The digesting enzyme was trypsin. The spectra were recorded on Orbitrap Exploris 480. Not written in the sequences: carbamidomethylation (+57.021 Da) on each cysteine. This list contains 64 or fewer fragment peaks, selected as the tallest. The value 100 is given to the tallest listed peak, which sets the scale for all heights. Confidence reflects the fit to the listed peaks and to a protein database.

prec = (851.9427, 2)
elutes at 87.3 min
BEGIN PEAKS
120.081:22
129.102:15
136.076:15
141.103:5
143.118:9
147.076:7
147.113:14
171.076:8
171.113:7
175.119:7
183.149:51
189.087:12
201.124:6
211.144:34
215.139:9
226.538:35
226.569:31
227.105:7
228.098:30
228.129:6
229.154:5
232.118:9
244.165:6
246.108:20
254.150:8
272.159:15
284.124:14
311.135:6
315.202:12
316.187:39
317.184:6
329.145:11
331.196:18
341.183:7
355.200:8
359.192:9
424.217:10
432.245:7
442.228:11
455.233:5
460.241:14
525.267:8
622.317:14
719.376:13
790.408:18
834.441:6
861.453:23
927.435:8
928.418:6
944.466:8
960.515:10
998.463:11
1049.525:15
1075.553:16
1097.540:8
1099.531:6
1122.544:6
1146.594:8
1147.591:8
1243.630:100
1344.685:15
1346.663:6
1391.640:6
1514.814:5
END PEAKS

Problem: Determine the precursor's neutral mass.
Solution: The neutral mass is 1701.871 Da, from (m/z − 1.00728) × 2.

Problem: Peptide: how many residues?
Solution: The peptide has 17 residues.

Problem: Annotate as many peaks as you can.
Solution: 147.113 (y1+ +K), 719.376 (y6+), 790.408 (y7+ +A), 861.453 (y8+ +A), 960.515 (y9+ +V), 1075.553 (y10+ +D), 1146.594 (y11+ +A), 1243.630 (y12+ +P), 622.317 (y12++), 1344.685 (y13+ +T), 1514.814 (y15+ +GL), 189.087 (b2+ +ST), 246.108 (b3+ +G), 359.192 (b4+ +L), 460.241 (b5+ +T), 129.102 (y1-H2O+), 229.154 (y2-NH3+), 171.076 (b2-H2O+), 228.098 (b3-H2O+), 341.183 (b4-H2O+), 442.228 (b5-H2O+), 331.196 (a4+), 432.245 (a5+), 254.150 (int. TGL-H2O), 272.159 (int. TGL), 284.124 (int. PAD), 525.267 (int. PADVAA), 1147.591 (y11+ isotope)

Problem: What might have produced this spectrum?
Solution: STGLTPADVAACLEAVK
Confidence: 90%

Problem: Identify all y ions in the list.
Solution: y1, y6, y7, y8, y9, y10, y11, y12, y13 and y15.